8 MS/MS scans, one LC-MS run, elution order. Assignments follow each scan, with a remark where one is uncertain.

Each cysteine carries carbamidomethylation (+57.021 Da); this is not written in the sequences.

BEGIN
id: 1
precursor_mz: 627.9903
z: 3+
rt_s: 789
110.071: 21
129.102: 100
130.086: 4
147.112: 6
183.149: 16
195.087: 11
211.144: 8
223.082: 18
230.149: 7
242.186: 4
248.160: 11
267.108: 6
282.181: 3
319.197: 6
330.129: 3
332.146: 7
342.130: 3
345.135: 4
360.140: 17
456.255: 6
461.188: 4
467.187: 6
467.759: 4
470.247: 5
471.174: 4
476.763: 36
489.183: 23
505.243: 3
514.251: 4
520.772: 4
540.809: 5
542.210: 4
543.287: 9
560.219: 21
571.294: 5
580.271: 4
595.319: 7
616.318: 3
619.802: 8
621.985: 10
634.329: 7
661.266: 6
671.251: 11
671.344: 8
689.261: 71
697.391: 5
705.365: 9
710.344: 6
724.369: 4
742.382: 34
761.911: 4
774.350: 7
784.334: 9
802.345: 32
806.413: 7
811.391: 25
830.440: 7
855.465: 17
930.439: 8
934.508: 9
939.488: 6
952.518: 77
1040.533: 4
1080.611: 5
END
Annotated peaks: 147.112 y1 +K, 248.160 y2 +T, 319.197 y3 +A, 456.255 y4 +H, 543.287 y5 +S, 671.344 y6 +Q, 742.382 y7 +A, 855.465 y8 +L, 952.518 y9 +P, 476.763 y9²⁺, 1080.611 y10 +K, 540.809 y10²⁺, 697.391 y13²⁺ +AEI, 761.911 y14²⁺ +E, 830.440 y15²⁺ +H, 223.082 b2 +(+27.99)-GH, 360.140 b3 +H, 489.183 b4 +E, 560.219 b5 +A, 689.261 b6 +E, 345.135 b6²⁺, 802.345 b7 +I, 930.439 b8 +K, 514.251 b9²⁺ +P, 129.102 y1-H2O, 130.086 y1-NH3, 230.149 y2-H2O, 724.369 y7-H2O, 934.508 y9-H2O, 467.759 y9-H2O²⁺, 342.130 b3-H2O, 471.174 b4-H2O, 542.210 b5-H2O, 671.251 b6-H2O, 784.334 b7-H2O, 505.243 b9-H2O²⁺, 195.087 a2, 332.146 a3, 461.188 a4, 661.266 a6, 774.350 a7, 621.985 parent-H2O³⁺, 183.149 int PL-CO, 211.144 int PL, 242.186 int IK, 267.108 int HE, 282.181 int PLA, 330.129 int EAE, 467.187 int HEAE, 634.329 int PLAQSH, 110.071 H immonium
Possible identities:
  (+27.99)-GHHEAEIKPLAQSHATK 45%
  (+27.99)-GHHEAELKPLAQSHATK 45%

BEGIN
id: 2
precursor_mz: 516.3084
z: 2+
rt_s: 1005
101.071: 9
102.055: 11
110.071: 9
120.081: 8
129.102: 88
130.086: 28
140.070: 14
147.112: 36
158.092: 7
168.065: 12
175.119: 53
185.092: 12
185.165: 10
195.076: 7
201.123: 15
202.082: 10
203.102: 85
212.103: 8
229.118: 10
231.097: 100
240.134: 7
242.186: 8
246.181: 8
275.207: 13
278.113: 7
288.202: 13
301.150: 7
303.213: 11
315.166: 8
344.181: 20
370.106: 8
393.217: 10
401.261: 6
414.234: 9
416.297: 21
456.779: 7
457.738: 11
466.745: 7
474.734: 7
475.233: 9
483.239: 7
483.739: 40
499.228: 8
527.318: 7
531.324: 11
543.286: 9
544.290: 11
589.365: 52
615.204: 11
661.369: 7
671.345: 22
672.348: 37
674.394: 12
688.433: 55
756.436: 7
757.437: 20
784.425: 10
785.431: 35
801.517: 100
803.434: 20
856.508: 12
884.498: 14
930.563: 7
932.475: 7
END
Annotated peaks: 147.112 y1 +K, 275.207 y2 +K, 589.365 y5 +SNL, 688.433 y6 +V, 801.517 y7 +L, 401.261 y7²⁺, 930.563 y8 +Q(+0.98), 231.097 b2 +TQ(+0.98), 344.181 b3 +L, 129.102 y1-H2O, 130.086 y1-NH3, 456.779 y8-H2O²⁺, 203.102 a2, 202.082 int SN, 242.186 int LK, 301.150 int VSN, 315.166 int SNL, 414.234 int LVSN
Possible identities:
  TQ(+0.98)LVSNLKK 99%

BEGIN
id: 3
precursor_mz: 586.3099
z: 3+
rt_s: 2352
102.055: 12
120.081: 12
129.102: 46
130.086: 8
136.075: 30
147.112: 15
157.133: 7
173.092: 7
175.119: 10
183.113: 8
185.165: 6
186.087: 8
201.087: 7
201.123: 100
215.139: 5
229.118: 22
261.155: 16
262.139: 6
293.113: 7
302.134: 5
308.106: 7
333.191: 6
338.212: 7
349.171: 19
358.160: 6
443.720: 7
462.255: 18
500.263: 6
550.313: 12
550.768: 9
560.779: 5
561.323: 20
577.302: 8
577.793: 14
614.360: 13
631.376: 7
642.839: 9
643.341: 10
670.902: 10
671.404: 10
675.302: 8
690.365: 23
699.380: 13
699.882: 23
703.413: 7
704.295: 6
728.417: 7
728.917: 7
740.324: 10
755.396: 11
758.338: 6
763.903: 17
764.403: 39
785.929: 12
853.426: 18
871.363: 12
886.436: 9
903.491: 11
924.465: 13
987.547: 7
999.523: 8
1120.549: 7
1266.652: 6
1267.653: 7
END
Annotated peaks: 147.112 y1 +K, 262.139 y2 +D, 349.171 y3 +S, 462.255 y4 +L, 561.323 y5 +V, 690.365 y6 +E, 853.426 y7 +Y, 924.465 y8 +A, 703.413 b6, 903.491 b8 +EA, 129.102 y1-H2O, 130.086 y1-NH3, 614.360 b5-H2O, 102.055 E immonium, 120.081 F immonium, 136.075 Y immonium
Possible identities:
  KFKEVAEAYEVLSDK selected as M+1 99%

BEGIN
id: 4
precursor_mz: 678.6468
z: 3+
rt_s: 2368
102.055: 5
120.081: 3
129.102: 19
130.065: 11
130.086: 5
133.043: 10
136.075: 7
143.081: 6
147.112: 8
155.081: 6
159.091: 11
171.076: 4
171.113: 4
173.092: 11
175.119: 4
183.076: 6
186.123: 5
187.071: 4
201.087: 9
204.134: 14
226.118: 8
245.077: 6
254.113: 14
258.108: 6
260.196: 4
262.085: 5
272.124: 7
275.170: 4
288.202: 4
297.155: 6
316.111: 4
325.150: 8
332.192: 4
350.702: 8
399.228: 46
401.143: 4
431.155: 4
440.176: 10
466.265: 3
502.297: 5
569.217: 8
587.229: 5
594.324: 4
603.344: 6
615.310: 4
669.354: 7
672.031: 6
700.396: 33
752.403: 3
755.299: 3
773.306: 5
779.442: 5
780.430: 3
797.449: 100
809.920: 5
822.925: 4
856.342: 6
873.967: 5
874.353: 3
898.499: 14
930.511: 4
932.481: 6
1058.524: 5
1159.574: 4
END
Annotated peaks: 147.112 y1 +K, 204.134 y2 +G, 332.192 y3 +Q, 502.297 y5 +GL, 603.344 y6 +T, 700.396 y7 +P, 350.702 y7²⁺, 797.449 y8 +P, 399.228 y8²⁺, 898.499 y9 +T, 1058.524 y10 +C, 1159.574 y11 +T, 201.087 b2 +EA, 272.124 b3 +A, 587.229 b6 +ADE, 773.306 b7 +W, 874.353 b8 +T, 129.102 y1-H2O, 130.086 y1-NH3, 186.123 y2-H2O, 779.442 y8-H2O, 780.430 y8-NH3, 183.076 b2-H2O, 254.113 b3-H2O, 325.150 b4-H2O, 440.176 b5-H2O, 569.217 b6-H2O, 755.299 b7-H2O, 856.342 b8-H2O, 102.055 a1, 173.092 a2, 143.081 int AA, 171.113 int GL, 187.071 int AD, 245.077 int DE, 258.108 int AAD, 262.085 int TC, 316.111 int ADE, 431.155 int DEW, 466.265 int PPTGL, 594.324 int PPTGLQ, 133.043 C(cam) immonium, 159.091 W immonium
Possible identities:
  EAAADEWTTCTPPTGLQGK selected as M+1 99%

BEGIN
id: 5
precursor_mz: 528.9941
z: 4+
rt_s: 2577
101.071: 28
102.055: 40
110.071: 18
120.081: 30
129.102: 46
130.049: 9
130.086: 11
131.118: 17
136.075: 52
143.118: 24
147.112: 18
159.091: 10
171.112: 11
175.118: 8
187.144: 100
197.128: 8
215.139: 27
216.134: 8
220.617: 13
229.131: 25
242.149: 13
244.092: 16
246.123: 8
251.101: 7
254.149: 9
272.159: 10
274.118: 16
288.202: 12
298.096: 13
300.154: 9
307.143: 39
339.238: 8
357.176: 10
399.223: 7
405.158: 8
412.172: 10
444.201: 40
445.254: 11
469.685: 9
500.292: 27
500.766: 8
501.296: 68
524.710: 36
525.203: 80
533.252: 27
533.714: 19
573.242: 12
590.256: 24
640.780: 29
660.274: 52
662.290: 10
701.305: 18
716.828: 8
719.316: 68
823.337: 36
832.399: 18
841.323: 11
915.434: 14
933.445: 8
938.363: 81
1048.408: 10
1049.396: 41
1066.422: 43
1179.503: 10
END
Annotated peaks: 147.112 y1 +K, 307.143 y2 +C, 444.201 y3 +H, 573.242 y4 +E, 660.274 y5 +S, 823.337 y6 +Y, 412.172 y6²⁺, 938.363 y7 +D, 469.685 y7²⁺, 1066.422 y8 +Q, 533.714 y8²⁺, 1179.503 y9 +L, 590.256 y9²⁺, 640.780 y10²⁺ +T, 216.134 b2 +KS, 533.252 b4 +WM, 662.290 b5 +E, 719.316 b6 +G, 832.399 b7 +L, 933.445 b8 +T, 129.102 y1-H2O, 130.086 y1-NH3, 1048.408 y8-H2O, 1049.396 y8-NH3, 524.710 y8-H2O²⁺, 525.203 y8-NH3²⁺, 716.828 y12-H2O²⁺, 701.305 b6-H2O, 915.434 b8-H2O, 143.118 int GL-CO, 171.112 int GL, 187.144 int LT-CO, 197.128 int LT-H2O, 215.139 int LT, 242.149 int LQ, 244.092 int QD, 246.123 int SW-CO, 251.101 int YS, 254.149 int GLT-H2O, 272.159 int GLT, 274.118 int SW, 298.096 int HC, 300.154 int EGL, 357.176 int LQD, 405.158 int SWM, 101.071 Q immonium, 102.055 E immonium, 110.071 H immonium, 136.075 Y immonium, 159.091 W immonium
Possible identities:
  KSWMEGLTLQDYSEHCK selected as M+1 99%

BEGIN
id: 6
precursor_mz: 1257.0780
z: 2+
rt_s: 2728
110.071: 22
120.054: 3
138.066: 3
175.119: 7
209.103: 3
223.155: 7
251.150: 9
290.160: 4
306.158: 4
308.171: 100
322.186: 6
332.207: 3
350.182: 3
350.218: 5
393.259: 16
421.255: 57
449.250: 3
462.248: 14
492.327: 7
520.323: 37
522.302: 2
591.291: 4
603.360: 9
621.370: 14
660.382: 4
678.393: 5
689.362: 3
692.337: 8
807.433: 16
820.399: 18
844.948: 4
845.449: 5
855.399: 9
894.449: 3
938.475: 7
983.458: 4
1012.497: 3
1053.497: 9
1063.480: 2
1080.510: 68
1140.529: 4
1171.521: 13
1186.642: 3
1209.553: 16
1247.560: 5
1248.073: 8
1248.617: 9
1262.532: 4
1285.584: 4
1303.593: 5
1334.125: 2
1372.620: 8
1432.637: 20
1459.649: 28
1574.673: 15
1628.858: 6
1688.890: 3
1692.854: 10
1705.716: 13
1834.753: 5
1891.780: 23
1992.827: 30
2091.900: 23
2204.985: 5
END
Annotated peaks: 175.119 y1 +R, 306.158 y2 +M, 462.248 y4 +GV, 591.291 y5 +E, 692.337 y6 +T, 855.399 y7 +Y, 983.458 y9 +GA, 1080.510 y10 +P, 1209.553 y11 +E, 1372.620 y12 +Y, 1459.649 y13 +S, 1574.673 y14 +D, 1705.716 y15 +M, 1834.753 y16 +E, 1891.780 y17 +G, 1992.827 y18 +T, 2091.900 y19 +V, 2204.985 y20 +I, 1171.521 y21²⁺ +H, 308.171 b3 +VAH, 421.255 b4 +I, 520.323 b5 +V, 621.370 b6 +T, 678.393 b7 +G, 807.433 b8 +E, 938.475 b9 +M, 1053.497 b10 +D, 1140.529 b11 +S, 1303.593 b12 +Y, 1432.637 b13 +E, 1063.480 y10-NH3, 290.160 b3-H2O, 603.360 b6-H2O, 660.382 b7-H2O, 1285.584 b12-H2O, 393.259 a4, 492.327 a5, 1247.560 parent-H2O²⁺, 209.103 int AH, 223.155 int HI-CO, 251.150 int HI, 322.186 int AHI, 350.218 int HIV, 110.071 H immonium
Possible identities:
  VAHIVTGEMDSYEPGAYTEGVMR selected as M+1 99%

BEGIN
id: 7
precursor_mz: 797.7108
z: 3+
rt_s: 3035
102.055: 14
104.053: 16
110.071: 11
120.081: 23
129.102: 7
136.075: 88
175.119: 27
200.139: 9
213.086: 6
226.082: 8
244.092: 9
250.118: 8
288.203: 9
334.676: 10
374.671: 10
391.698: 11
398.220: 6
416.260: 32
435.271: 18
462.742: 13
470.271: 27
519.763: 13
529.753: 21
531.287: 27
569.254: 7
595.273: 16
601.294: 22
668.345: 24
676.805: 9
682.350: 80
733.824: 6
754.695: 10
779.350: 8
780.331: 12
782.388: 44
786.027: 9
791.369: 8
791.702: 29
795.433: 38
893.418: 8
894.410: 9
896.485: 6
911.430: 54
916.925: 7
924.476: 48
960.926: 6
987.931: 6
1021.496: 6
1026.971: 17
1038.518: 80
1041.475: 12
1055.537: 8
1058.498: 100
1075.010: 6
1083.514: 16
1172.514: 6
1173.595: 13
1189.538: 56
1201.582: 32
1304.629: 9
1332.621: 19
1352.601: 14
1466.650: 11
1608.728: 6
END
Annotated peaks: 175.119 y1 +R, 288.203 y2 +L, 416.260 y3 +Q, 531.287 y4 +D, 668.345 y5 +H, 334.676 y5²⁺, 782.388 y6 +N, 391.698 y6²⁺, 911.430 y7 +E, 1058.498 y8 +F, 529.753 y8²⁺, 1189.538 y9 +M, 595.273 y9²⁺, 1352.601 y10 +Y, 676.805 y10²⁺, 1466.650 y11 +N, 733.824 y11²⁺, 960.926 y15²⁺, 470.271 b4, 682.350 b6 +PD, 795.433 b7 +I, 398.220 b7²⁺, 924.476 b8 +E, 462.742 b8²⁺, 1038.518 b9 +N, 519.763 b9²⁺, 1201.582 b10 +Y, 601.294 b10²⁺, 1332.621 b11 +M, 1608.728 b13 +FE, 987.931 b16²⁺ +NHD, 893.418 y7-H2O, 894.410 y7-NH3, 1041.475 y8-NH3, 1172.514 y9-NH3, 1021.496 b9-NH3, 102.055 a1, 896.485 a8, 1304.629 a11, 791.369 parent-H2O³⁺, 791.702 parent-NH3³⁺, 213.086 int PD, 226.082 int EN-H2O, 244.092 int EN, 569.254 int PDIEN, 104.053 M immonium, 110.071 H immonium, 120.081 F immonium, 136.075 Y immonium
Possible identities:
  ERALPDIENYMFENHDQLR selected as M+1 98%

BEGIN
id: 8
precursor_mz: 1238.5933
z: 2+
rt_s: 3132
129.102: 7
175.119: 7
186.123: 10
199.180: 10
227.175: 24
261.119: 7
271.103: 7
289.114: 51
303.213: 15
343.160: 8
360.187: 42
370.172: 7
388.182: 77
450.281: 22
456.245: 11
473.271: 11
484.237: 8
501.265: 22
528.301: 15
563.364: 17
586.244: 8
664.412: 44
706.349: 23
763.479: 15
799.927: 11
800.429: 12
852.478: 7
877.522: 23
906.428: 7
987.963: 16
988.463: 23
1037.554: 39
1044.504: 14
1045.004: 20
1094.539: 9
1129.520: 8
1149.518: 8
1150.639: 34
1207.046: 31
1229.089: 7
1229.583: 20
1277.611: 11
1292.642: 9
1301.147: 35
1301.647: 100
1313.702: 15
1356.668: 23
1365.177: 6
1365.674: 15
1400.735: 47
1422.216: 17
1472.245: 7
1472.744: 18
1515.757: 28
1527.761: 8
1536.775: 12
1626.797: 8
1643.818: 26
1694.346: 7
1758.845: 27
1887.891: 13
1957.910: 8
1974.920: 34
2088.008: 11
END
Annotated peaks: 303.213 y2 +RK, 450.281 y3 +F, 563.364 y4 +L, 664.412 y5 +T, 763.479 y6 +V, 877.522 y7 +N, 1037.554 y8 +C, 1150.639 y9 +L, 1313.702 y10 +Y, 1400.735 y11 +S, 1515.757 y12 +D, 1643.818 y13 +Q, 1758.845 y14 +D, 1887.891 y15 +E, 1974.920 y16 +S, 987.963 y16²⁺, 2088.008 y17 +L, 1044.504 y17²⁺, 289.114 b3 +SSN, 388.182 b4 +V, 501.265 b5 +L, 129.102 y1-H2O, 1626.797 y13-NH3, 271.103 b3-H2O, 370.172 b4-H2O, 484.237 b5-NH3, 261.119 a3, 360.187 a4, 473.271 a5, 1229.089 parent-H2O²⁺, 1229.583 parent-NH3²⁺, 988.463 y16²⁺ 13C, 1045.004 y17²⁺ 13C
Possible identities:
  SSNVLSEDQDSYLCNVTLFRK selected as M+1 99%

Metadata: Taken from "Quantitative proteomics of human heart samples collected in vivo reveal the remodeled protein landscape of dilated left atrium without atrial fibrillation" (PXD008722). This one is from Homo sapiens. Recorded for this sample: material: right atrium biopsy; clinical group: mitral valve regurgitation; fraction: 12. The protease here was trypsin. Which instrument and fragmentation? Q Exactive and HCD.